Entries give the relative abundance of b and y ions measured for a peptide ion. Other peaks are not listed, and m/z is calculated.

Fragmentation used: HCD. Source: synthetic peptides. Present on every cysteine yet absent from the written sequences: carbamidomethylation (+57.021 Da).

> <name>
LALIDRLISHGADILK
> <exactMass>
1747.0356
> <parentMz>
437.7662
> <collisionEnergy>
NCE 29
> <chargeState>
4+
- 147.11 260 "y1"
- 185.13 270 "b2"
- 260.20 80 "y2"
- 298.21 30 "b3"
- 373.28 80 "y3"
- 377.22 120 "y7^2"
- 408.25 30 "y11^3"
- 420.73 80 "y8^2"
- 446.59 30 "y12^3"
- 484.28 190 "y13^3"
- 488.31 30 "y4"
- 521.98 999 "y14^3"
- 545.66 769 "y15^3"
- 559.34 30 "y5"
- 611.87 30 "y11^2"
- 616.37 260 "y6"
- 669.38 200 "y12^2"
- 682.42 40 "b6"
- 688.39 230 "b13^2"
- 725.92 320 "y13^2"
- 744.93 60 "b14^2"
- 753.43 70 "y7"
- 782.46 30 "y14^2"
- 795.51 70 "b7"
- 840.46 70 "y8"
$$$$

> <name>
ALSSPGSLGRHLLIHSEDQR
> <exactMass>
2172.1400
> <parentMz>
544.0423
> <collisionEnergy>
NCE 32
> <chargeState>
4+
- 175.12 100 "y1"
- 185.13 250 "b2"
- 272.16 30 "b3"
- 303.18 619 "y2"
- 386.17 180 "y6^2"
- 442.71 70 "y7^2"
- 499.26 50 "y8^2"
- 554.30 30 "y14^3"
- 573.31 70 "y15^3"
- 605.66 999 "y16^3"
- 624.33 30 "y10^2"
- 634.28 220 "y5"
- 634.67 220 "y17^3"
- 663.68 340 "y18^3"
- 730.89 70 "y12^2"
- 771.34 210 "y6"
- 787.43 60 "y13^2"
- 830.95 70 "y14^2"
- 859.46 210 "y15^2"
- 884.42 90 "y7"
- 907.98 310 "y16^2"
- 997.51 50 "y8"
$$$$

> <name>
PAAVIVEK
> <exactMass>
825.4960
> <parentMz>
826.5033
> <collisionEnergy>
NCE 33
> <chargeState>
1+
- 147.11 30 "y1"
- 169.10 120 "b2"
- 240.13 529 "b3"
- 276.16 80 "y2"
- 339.20 999 "b4"
- 375.22 140 "y3"
- 452.29 569 "b5"
- 488.31 210 "y4"
- 551.36 190 "b6"
- 587.38 50 "y5"
- 658.41 50 "y6"
- 680.40 70 "b7"
- 729.45 20 "y7"
$$$$

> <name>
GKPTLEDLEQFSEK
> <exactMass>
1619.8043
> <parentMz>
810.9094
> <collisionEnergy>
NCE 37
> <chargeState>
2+
- 147.11 440 "y1"
- 186.12 689 "b2"
- 276.16 190 "y2"
- 283.18 70 "b3"
- 363.19 799 "y3"
- 371.19 170 "b7^2"
- 384.22 30 "b4"
- 497.31 40 "b5"
- 510.26 999 "y4"
- 626.35 40 "b6"
- 638.31 569 "y5"
- 673.34 10 "b12^2"
- 718.35 190 "y12^2"
- 741.38 40 "b7"
- 767.36 519 "y6"
- 782.40 20 "y13^2"
- 854.46 40 "b8"
- 880.44 519 "y7"
- 983.50 40 "b9"
- 995.47 629 "y8"
- 1111.56 20 "b10"
- 1124.51 679 "y9"
- 1237.59 569 "y10"
- 1338.64 480 "y11"
- 1435.70 290 "y12"
$$$$

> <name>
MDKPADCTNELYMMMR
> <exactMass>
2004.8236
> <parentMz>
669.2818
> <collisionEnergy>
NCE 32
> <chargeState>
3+
- 175.12 150 "y1"
- 247.07 60 "b2"
- 306.16 60 "y2"
- 366.16 30 "y5^2"
- 375.17 30 "b3"
- 437.20 230 "y3"
- 517.21 30 "b9^2"
- 543.26 30 "b5"
- 568.24 500 "y4"
- 581.73 80 "b10^2"
- 658.29 80 "b6"
- 731.30 999 "y5"
- 732.29 200 "y11^2"
- 816.34 40 "y13^2"
- 818.32 40 "b7"
- 844.39 350 "y6"
- 880.39 30 "y14^2"
- 916.36 30 "b15^2"
- 919.36 40 "b8"
- 937.90 20 "y15^2"
- 973.43 150 "y7"
- 1033.41 40 "b9"
- 1087.47 100 "y8"
- 1162.45 110 "b10"
- 1188.52 20 "y9"
- 1275.53 30 "b11"
$$$$

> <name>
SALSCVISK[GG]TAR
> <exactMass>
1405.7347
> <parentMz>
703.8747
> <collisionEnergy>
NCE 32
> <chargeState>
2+
- 159.08 180 "b2"
- 175.12 100 "y1"
- 246.16 60 "y2"
- 272.16 210 "b3"
- 347.20 150 "y3"
- 359.19 100 "b4"
- 395.23 20 "y6^2"
- 519.22 30 "b5"
- 524.78 50 "y8^2"
- 568.30 80 "y9^2"
- 589.34 160 "y4"
- 618.29 70 "b6"
- 624.84 40 "y10^2"
- 676.37 769 "y5"
- 789.46 999 "y6"
- 888.53 579 "y7"
- 1048.56 559 "y8"
- 1135.59 859 "y9"
- 1248.67 90 "y10"
$$$$

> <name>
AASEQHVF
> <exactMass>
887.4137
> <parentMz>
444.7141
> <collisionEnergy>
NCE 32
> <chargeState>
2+
- 143.08 999 "b2"
- 166.09 500 "y1"
- 230.11 70 "b3"
- 265.15 110 "y2"
- 373.68 40 "y6^2"
- 402.21 579 "y3"
- 530.27 210 "y4"
- 659.31 120 "y5"
- 746.35 619 "y6"
- 817.38 170 "y7"
$$$$

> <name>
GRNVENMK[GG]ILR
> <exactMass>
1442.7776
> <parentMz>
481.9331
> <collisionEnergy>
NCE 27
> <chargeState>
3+
- 175.12 350 "y1"
- 288.20 509 "y2"
- 322.22 80 "y4^2"
- 328.17 100 "b3"
- 335.67 50 "b6^2"
- 387.74 270 "y5^2"
- 401.29 999 "y3"
- 427.24 430 "b4"
- 444.76 50 "y6^2"
- 522.26 110 "b8^2"
- 556.28 519 "b5"
- 643.42 649 "y4"
- 670.33 709 "b6"
- 774.47 180 "y5"
- 801.37 240 "b7"
- 888.51 190 "y6"
$$$$